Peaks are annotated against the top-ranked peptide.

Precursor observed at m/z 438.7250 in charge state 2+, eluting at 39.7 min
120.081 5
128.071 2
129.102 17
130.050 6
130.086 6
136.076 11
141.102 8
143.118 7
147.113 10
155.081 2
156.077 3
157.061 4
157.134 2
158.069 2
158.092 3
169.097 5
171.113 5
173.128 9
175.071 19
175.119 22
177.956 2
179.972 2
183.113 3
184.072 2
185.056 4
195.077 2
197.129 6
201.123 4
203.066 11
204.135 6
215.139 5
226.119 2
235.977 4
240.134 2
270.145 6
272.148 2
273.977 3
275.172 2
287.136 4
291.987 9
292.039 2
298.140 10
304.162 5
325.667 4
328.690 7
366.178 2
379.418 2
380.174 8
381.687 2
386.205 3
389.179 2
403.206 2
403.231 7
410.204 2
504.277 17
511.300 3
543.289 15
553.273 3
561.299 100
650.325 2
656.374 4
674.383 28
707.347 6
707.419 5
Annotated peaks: y1 +R 175.119, y2 +E 304.162, y3 +V 403.231, y4 +T 504.277, y5 +G 561.299, y6 +L 674.383, b2 +DS 203.066, y1-NH3 158.092, y2-NH3 287.136, y3-NH3 386.205, y5-H2O 543.289, y5-H2O(2+) 272.148, y6-H2O 656.374, y6-H2O(2+) 328.690, b2-H2O 185.056, b3-H2O 298.140, a2 175.071, int. LG-CO 143.118, int. LG 171.113, int. SL-CO 173.128, int. SL-H2O 183.113, int. SL 201.123
Proposed peptides:
* DSLGTVER 99%
Modified residues: none | Chemical formula: C35H61N11O15 | Calculated mass: 875.4349 Da | Mass error: +0.7 ppm | Matched intensity: 62% | Bonds covered: 6 of 7 | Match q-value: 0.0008 | Species: Homo sapiens

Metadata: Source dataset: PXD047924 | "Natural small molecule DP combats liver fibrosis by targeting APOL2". The sample derives from Homo sapiens. Sample details: strain: LX-2; material: hepatic stellate cell lysate (in vitro labeling); comparison: 10 µM DP-PT probe versus no-probe control. Digestion enzyme: trypsin. Instrument: Q Exactive (fragmentation by HCD).